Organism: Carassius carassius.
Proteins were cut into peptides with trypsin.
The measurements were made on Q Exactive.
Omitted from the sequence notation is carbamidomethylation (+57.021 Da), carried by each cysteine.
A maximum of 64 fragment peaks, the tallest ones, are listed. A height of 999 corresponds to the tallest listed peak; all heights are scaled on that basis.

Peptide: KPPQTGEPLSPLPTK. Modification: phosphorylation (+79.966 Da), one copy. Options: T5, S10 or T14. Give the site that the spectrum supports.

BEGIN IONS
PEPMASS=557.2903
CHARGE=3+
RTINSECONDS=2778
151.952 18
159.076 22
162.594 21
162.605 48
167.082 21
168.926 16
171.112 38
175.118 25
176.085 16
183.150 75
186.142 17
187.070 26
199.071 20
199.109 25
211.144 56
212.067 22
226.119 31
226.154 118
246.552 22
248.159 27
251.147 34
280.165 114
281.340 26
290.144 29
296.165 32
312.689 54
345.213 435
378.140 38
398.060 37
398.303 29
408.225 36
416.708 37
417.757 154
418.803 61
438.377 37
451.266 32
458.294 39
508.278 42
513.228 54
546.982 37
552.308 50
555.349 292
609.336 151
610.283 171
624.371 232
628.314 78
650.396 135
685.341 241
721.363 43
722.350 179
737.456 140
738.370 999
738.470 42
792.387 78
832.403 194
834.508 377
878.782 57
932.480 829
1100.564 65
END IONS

The site of modification is S10; the peptide is KPPQTGEPLS[+79.9663]PLPTK. Judged by y3+ at 345.213, y4+ at 458.294 and y5+ at 555.349, the fit is to S10 and not to T14. The signal assigned to y6+ at 722.350, b7+ at 738.370 and y8+ at 932.480 is compatible with S10 and not with T5.

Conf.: near certain, 99%
Peak identities: y2+ 248.16 | y3+ 345.21 | y4+ 458.29 | y5+ 555.35 | y6+ 722.35 | y8+ 932.48 | b2+ 226.15 | b4+ 451.27 | b5+ 552.31 | b6+ 609.34 | b7+ 738.37 | y6-H3PO4+ 624.37 | y6-H3PO4++ 312.69 | y7-H3PO4+ 737.46 | y8-H3PO4+ 834.51 | y8-H3PO4++ 417.76 | b6-H2O++ 296.17 | internal TG 159.08 | internal PT-CO 171.11 | internal PL-CO 183.15 | internal GE 187.07 | internal PT 199.11 | internal PL 211.14 | internal PQ 226.12 | internal PLS[+79.9663] 378.14 | internal PQTGE 513.23 | internal PPQTGE 610.28